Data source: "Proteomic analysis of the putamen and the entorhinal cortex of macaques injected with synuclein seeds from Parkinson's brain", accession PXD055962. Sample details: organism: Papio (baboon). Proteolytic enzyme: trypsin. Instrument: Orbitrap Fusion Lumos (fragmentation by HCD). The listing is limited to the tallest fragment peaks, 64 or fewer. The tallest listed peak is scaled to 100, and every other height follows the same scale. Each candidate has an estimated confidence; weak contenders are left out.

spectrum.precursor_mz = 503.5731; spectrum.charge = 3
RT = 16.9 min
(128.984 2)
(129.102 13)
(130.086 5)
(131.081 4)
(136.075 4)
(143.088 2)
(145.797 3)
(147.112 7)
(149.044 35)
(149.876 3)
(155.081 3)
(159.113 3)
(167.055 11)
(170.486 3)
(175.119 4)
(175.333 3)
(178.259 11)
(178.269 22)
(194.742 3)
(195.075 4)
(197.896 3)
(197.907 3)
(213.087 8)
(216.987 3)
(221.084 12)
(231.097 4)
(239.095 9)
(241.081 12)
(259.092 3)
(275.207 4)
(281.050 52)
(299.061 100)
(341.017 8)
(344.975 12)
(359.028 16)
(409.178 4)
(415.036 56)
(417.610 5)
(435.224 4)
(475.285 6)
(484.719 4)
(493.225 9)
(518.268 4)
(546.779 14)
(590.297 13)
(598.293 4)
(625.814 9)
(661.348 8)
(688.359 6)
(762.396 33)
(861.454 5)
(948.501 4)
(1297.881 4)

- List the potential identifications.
  EEASGSSVTADEAKK
Confidence: high, 99%

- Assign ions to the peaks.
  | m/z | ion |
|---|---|
| 129.102 | y1-H2O |
| 130.086 | y1-NH3 |
| 147.112 | y1 |
| 231.097 | a2 |
| 241.081 | b2-H2O |
| 259.092 | b2 |
| 275.207 | y2 |
| 475.285 | y4 |
| 518.268 | y10++ |
| 546.779 | y11++ |
| 590.297 | y12++ |
| 625.814 | y13++ |
| 661.348 | y6 |
| 762.396 | y7 |
| 948.501 | y9 |

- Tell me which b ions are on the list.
  b2.